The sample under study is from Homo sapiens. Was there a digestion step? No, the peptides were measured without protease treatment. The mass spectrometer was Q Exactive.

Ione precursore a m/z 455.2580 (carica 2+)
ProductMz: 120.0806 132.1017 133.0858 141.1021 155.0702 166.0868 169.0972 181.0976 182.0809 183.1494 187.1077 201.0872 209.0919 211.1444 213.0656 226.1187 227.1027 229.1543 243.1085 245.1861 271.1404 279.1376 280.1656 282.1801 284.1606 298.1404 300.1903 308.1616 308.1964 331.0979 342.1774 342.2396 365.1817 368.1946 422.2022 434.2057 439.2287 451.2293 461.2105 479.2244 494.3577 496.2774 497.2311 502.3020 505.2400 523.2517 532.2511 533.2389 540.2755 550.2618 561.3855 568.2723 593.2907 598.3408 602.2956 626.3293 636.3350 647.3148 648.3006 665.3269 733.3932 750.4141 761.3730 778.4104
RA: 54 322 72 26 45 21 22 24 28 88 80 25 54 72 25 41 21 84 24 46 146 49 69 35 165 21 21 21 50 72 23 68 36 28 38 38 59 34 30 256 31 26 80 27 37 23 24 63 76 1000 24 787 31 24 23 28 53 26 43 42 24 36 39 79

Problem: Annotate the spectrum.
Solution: 132.1017 = y1+ +L | 245.1861 = y2+ +L | 342.2396 = y3+ +P | 227.1027 = b2+ +EP | 497.2311 = b5+ +VGN | 568.2723 = b6+ +A | 665.3269 = b7+ +P | 778.4104 = b8+ +L | 209.0919 = b2-H2O+ | 308.1616 = b3-H2O+ | 365.1817 = b4-H2O+ | 479.2244 = b5-H2O+ | 550.2618 = b6-H2O+ | 647.3148 = b7-H2O+ | 648.3006 = b7-NH3+ | 540.2755 = a6+ | 750.4141 = a8+ | 141.1021 = internal-AP-CO | 169.0972 = internal-AP | 183.1494 = internal-PL-CO | 211.1444 = internal-PL | 243.1085 = internal-GNA | 271.1404 = internal-VGN | 282.1801 = internal-APL | 342.1774 = internal-VGNA | 368.1946 = internal-PVGN | 439.2287 = internal-PVGNA

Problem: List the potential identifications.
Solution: EPVGNAPLL 99%

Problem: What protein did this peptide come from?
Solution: E3 ubiquitin-protein ligase TRIP12 (TRIP12, Q14669), residues 1208 to 1216.

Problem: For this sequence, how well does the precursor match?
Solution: Calculated m/z: 455.2556; error: +5.2 ppm.